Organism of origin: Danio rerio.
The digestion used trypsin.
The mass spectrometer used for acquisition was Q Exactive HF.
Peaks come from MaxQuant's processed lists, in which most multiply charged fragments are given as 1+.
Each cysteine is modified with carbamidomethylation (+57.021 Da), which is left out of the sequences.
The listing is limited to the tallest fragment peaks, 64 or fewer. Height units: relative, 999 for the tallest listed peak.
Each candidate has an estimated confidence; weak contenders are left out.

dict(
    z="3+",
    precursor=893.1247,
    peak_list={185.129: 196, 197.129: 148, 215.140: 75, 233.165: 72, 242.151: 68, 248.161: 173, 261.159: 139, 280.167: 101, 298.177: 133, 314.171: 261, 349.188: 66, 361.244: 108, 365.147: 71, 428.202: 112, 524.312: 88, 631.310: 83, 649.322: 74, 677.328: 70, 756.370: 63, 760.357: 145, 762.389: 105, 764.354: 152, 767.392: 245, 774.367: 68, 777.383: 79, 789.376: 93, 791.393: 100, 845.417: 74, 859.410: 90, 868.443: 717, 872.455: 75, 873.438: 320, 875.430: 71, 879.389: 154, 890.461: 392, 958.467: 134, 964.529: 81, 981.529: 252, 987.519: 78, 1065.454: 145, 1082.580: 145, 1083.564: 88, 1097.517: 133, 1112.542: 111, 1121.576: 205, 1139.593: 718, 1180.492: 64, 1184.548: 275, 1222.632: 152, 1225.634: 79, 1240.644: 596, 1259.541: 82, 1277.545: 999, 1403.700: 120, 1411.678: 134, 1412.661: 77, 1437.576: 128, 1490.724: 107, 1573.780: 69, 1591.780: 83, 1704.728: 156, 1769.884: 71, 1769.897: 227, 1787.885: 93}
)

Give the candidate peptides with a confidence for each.
LAELNSYVPVTSYTGTLTNEYLTK - 99%

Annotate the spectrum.
b2 185.129 | internal VP 197.129 | internal TL 215.140 | y2 248.161 | internal PVT-H2O 280.167 | internal PVT 298.177 | b3 314.171 | y3 361.244 | internal NSY 365.147 | y4 524.312 | internal PVTSYT 649.322 | y6 767.392 | b7-NH3 774.367 | b7 791.393 | y7 868.443 | b8-H2O 872.455 | b8-NH3 873.438 | b8 890.461 | y8 981.529 | b9 987.519 | y9 1082.580 | y10-H2O 1121.576 | y10 1139.593 | y11-H2O 1222.632 | y11 1240.644 | y12 1403.700 | y13 1490.724 | y14-H2O 1573.780 | y14 1591.780 | y16-H2O 1769.897 | y16 1787.885

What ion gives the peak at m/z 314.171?
That peak, m/z 314.171, is b3: the first 3 residues (LAE), charge 1+.